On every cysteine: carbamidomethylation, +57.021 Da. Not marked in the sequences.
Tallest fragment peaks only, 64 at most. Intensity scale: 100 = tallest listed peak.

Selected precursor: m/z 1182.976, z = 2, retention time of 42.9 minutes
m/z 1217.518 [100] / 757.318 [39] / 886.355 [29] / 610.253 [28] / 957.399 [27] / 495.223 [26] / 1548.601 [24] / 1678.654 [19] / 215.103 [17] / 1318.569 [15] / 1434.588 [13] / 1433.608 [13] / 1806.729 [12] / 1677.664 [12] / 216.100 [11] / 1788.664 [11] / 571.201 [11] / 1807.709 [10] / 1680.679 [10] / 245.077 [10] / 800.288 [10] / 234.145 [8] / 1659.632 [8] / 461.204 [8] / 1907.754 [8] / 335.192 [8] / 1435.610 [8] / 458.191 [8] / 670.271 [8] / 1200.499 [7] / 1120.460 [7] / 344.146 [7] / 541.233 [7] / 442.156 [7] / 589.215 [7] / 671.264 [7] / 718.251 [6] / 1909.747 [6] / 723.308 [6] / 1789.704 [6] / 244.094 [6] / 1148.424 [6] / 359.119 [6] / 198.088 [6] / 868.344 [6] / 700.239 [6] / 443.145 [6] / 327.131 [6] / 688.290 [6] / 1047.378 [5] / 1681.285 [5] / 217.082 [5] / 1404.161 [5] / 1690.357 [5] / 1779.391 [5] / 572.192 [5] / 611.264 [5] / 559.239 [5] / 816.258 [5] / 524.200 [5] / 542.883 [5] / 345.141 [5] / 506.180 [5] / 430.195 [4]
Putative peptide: VDENTEEDDTPYAEFDCTSK (prob. 0.99)
PTMs: only the fixed ones | Molecular formula: C97H141N23O44S | Calculated mass: 2363.9223 Da | Cleavages seen: 17 of 19 | Neutral mass: 2363.937 Da | Residues the ladder does not order: V1-D2, S19-K20
Peaks accounted for: 234.145 y2; 335.192 y3; 495.223 y4; 610.253 y5; 757.318 y6; 886.355 y7; 957.399 y8; 1120.460 y9; 1217.518 y10; 1318.569 y11; 1433.608 y12; 1548.601 y13; 1677.664 y14; 1806.729 y15; 1907.754 y16; 215.103 b2; 344.146 b3; 458.191 b4; 559.239 b5; 688.290 b6; 1047.378 b9; 1148.424 b10; 868.344 y7-H2O; 1200.499 y10-NH3; 1659.632 y14-H2O; 541.233 b5-H2O; 670.271 b6-H2O; 800.288 b7-NH3; 430.195 a4; 198.088 internal NT-H2O; 216.100 internal NT; 217.082 internal DT; 244.094 internal EN; 245.077 internal DE; 327.131 internal ENT-H2O; 345.141 internal ENT; 359.119 internal DEN; 461.204 internal PYAE; 1678.654 y14 iso1

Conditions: Enzyme: trypsin. Fragmentation: HCD.